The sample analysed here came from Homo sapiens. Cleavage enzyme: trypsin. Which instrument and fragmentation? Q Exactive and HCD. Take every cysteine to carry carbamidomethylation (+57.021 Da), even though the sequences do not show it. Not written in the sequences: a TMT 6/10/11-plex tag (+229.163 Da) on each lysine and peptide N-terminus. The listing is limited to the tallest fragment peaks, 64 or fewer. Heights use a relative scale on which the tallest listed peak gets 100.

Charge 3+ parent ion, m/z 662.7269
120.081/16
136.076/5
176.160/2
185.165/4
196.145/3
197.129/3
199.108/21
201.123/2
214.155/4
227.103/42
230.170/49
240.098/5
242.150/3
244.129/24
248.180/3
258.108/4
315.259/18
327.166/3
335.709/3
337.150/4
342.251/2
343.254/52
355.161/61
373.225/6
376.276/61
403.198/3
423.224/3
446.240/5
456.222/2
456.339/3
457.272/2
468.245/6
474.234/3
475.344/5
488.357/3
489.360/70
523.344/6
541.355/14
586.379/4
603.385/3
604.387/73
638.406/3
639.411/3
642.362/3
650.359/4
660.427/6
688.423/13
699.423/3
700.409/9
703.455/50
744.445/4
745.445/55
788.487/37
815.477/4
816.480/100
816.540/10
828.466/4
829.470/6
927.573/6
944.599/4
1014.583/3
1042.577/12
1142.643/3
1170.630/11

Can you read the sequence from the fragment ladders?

Taking the precursor at m/z 662.7269 with its charge of 3+, we get a neutral mass of 1985.159 Da.

Here is the y series, read from the C-terminus and starting from water plus a proton (19.018):
y1 376.276: +357.258 = K(+229.16)
y2 489.360: +113.084 = L/I
y3 604.387: +115.027 = D
y4 703.455: +99.068 = V
y5 816.540: +113.085 = L/I
y6 944.599: +128.059 = Q
Subtracting the last y ion from MH+: 1041.57 = a stretch of undetermined residues

b series, reading in from the N-terminus, initial value a proton (1.007):
b1 343.254: +342.247 = L/I with the terminal +229.16
b3 541.355: +198.101 = maybe P + T; order not shown
b4 688.423: +147.068 = F
b5 745.445: +57.022 = G
b6 816.480: +71.035 = A
b8 1042.577: +226.097 = maybe E + P; order not shown
b9 1170.630: +128.053 = Q

That gives L(198.101 Da)FGA(226.097 Da)QLVDLK; these steps do not settle the rest. Leu and Ile weigh the same, so both are written L.

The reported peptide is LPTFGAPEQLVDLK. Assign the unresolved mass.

The gap of 198.101 is PT, calculated 198.100.
The gap of 226.097 is PE, calculated 226.095.
The peptide's calculated mass is 1985.160 Da.

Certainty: 99%
Peak identities: 376.28 (y1); 489.36 (y2); 604.39 (y3); 703.46 (y4); 816.54 (y5); 944.60 (y6); 343.25 (b1); 541.36 (b3); 688.42 (b4); 745.45 (b5); 816.48 (b6); 1042.58 (b8); 1170.63 (b9); 586.38 (y3-H2O); 927.57 (y6-NH3); 523.34 (b3-H2O); 315.26 (a1); 660.43 (a4); 788.49 (a6); 1014.58 (a8); 1142.64 (a9); 199.11 (internal PT); 214.16 (internal QL-CO); 227.10 (internal PE); 240.10 (internal EQ-H2O); 242.15 (internal QL); 258.11 (internal EQ); 337.15 (internal PEQ-H2O); 355.16 (internal PEQ); 403.20 (internal PTFG); 468.25 (internal PEQL); 474.23 (internal PTFGA); 120.08 (immonium F); 230.17 (tag ion)